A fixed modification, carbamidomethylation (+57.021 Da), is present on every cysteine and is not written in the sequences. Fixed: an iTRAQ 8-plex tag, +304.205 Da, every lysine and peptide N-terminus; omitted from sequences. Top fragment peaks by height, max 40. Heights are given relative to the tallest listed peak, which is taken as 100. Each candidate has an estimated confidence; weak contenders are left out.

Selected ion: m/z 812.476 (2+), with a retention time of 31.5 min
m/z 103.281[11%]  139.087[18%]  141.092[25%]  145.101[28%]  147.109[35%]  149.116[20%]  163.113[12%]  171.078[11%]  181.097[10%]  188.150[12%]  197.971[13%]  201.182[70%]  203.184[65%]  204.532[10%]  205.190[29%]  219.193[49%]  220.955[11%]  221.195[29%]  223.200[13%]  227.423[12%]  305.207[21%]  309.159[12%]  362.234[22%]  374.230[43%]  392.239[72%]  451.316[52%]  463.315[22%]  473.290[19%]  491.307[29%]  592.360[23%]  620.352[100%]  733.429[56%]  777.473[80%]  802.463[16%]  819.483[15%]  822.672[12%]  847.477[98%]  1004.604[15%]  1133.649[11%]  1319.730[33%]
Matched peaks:
- b1, 392.24
- y1, 451.32
- a2, 463.32
- b2, 491.31
- a3, 592.36
- b3, 620.35
- b4, 733.43
- y4, 777.47
- a5, 819.48
- b5, 847.48
- y6, 1004.60
- y7, 1133.65
Plausible peptides:
1) SVELNPTQK - very strong, 99%
Mods: only the fixed ones
Molecular formula: C57[13C]14H122N18[15N]2O22
Calculated monoisotopic mass: 1622.9453 Da
Matched intensity: 46%
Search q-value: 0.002
Precursor neutral mass: 1622.937 Da

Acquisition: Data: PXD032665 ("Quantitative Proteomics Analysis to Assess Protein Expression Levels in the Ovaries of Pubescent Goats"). Sample species: Capra hircus. Recorded for this sample: strain: Anhui white goat; material: ovary; itraq mix: prepubertal and pubertal ovaries. The proteins were cleaved with trypsin. Analysis was carried out on Q Exactive HF.